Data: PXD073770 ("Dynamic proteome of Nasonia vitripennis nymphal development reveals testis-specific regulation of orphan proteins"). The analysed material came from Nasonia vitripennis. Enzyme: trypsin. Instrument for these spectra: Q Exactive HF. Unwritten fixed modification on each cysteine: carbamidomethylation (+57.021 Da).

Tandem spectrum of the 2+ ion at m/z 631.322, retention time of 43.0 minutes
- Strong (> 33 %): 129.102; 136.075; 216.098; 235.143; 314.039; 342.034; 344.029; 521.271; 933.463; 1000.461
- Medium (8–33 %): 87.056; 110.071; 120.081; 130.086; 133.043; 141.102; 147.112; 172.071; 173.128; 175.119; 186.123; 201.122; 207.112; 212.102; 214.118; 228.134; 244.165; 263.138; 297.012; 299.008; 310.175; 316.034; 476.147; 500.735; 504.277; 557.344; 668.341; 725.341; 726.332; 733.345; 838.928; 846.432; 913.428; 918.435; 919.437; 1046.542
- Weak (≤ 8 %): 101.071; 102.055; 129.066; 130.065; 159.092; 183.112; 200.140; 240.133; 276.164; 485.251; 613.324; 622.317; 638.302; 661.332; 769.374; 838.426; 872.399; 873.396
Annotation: y1 +R = 175.119; y4 +SIE = 504.277; y6 +ND = 733.345; y7 +I = 846.432; y8 +S = 933.463; y9 +I = 1046.542; b2 +TN = 216.098; parent-H2O++ = 622.317; imm. N = 87.056; imm. E = 102.055
Leading candidate: TNISINDSIER
Posterior probability: 0.90
PTMs: none | Elemental formula: C51H88N16O21 | Protein match: Ubiquitin-like domain-containing protein (100679392, A0A7M7H971) | Organism: Nasonia vitripennis
Further peaks fit a co-eluting peptide: YVSGSFHYFR [z=2] - b2 = 263.138; y3 = 485.251; y5 = 769.374; y7 = 913.428; y8 = 1000.461